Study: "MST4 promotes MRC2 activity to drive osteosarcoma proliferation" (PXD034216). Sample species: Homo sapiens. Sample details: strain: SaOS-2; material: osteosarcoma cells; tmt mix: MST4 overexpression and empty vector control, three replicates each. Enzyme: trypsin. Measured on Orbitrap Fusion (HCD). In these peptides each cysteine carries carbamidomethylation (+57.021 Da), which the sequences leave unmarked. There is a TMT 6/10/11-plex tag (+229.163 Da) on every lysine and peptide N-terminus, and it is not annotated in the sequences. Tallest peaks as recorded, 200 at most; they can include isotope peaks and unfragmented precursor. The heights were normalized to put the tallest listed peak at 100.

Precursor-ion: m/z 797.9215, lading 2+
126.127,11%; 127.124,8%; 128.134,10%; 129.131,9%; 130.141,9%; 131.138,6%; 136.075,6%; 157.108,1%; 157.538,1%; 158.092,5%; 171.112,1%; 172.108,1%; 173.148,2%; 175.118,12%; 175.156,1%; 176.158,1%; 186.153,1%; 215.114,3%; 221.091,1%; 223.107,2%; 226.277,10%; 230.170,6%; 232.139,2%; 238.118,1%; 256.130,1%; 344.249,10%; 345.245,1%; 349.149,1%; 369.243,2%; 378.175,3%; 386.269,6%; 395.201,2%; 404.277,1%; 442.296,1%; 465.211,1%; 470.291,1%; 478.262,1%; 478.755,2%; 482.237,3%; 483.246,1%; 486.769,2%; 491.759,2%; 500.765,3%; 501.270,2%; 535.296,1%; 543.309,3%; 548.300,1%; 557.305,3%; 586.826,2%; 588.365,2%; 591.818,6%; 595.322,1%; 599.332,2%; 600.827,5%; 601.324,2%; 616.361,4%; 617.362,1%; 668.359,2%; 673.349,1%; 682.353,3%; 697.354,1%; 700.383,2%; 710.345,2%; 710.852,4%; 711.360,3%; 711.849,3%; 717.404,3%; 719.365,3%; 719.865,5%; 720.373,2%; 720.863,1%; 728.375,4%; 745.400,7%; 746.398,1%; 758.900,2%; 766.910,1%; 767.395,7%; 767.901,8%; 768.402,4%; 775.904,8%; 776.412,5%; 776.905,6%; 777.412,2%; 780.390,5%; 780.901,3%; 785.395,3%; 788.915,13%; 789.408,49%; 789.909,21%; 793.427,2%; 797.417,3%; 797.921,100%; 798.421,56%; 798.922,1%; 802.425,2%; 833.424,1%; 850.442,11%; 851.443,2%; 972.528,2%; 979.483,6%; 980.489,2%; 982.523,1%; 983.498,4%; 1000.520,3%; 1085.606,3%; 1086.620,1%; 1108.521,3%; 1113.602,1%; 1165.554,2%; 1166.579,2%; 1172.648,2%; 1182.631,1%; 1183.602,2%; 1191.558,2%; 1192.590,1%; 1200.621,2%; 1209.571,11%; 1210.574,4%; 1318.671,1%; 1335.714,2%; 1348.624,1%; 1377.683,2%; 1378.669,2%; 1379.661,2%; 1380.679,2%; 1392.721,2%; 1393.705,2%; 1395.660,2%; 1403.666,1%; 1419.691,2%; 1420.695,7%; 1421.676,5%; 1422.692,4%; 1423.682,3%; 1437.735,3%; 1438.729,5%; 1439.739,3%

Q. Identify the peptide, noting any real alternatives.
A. RTEEGPTLSYGR
Est. probability: 99%

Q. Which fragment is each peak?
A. 126.13 [reporter ion]; 127.12 [reporter ion]; 128.13 [reporter ion]; 129.13 [reporter ion]; 130.14 [reporter ion]; 131.14 [reporter ion]; 136.08 [imm Y]; 157.11 [y(1)-H2O]; 158.09 [y(1)-NH3]; 175.12 [y(1)]; 215.11 [y(2)-NH3]; 221.09 [internal YG]; 230.17 [intact tag]; 232.14 [y(2)]; 238.12 [internal GPT-H2O]; 256.13 [internal GPT]; 378.18 [y(3)-NH3]; 386.27 [b(1)]; 395.20 [y(3)]; 465.21 [y(4)-NH3]; 470.29 [b(2)-NH3]; 482.24 [y(4)]; 491.76 [b(7)-H2O++]; 500.77 [b(7)++]; 501.27 [b(7)++ 13C]; 548.30 [b(8)-H2O++]; 557.31 [b(8)++]; 588.37 [a(3)]; 591.82 [b(9)-H2O++]; 595.32 [y(5)]; 599.33 [b(3)-NH3]; 600.83 [b(9)++]; 601.32 [b(9)++ 13C]; 616.36 [b(3)]; 617.36 [b(3) 13C]; 673.35 [b(10)-H2O++]; 682.35 [b(10)++]; 717.40 [a(4)]; 728.38 [b(4)-NH3]; 745.40 [b(4)]; 746.40 [b(4) 13C]; 785.40 [b(5)-NH3]; 788.92 [parent-H2O++]; 789.41 [parent-NH3++]; 789.91 [parent-NH3++ 13C]; 793.43 [y(7)]; 797.92 [parent++]; 798.42 [parent++ 13C]; 798.92 [parent++ 13C2]; 802.43 [b(5)]; 833.42 [y(8)-NH3]; 850.44 [y(8)]; 851.44 [y(8) 13C]; 972.53 [a(7)]; 979.48 [y(9)]; 980.49 [y(9) 13C]; 982.52 [b(7)-H2O]; 983.50 [b(7)-NH3]; 1000.52 [b(7)]; 1085.61 [a(8)]; 1108.52 [y(10)]; 1113.60 [b(8)]; 1172.65 [a(9)]; 1182.63 [b(9)-H2O]; 1183.60 [b(9)-NH3]; 1191.56 [y(11)-H2O]; 1200.62 [b(9)]; 1209.57 [y(11)]; 1210.57 [y(11) 13C]

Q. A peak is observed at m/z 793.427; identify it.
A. Identity of m/z 793.427: y(7) - the last 7 residues (PTLSYGR), charge 1+.

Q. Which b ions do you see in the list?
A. b1, b3, b4, b5, b7, b8, b9 and b10.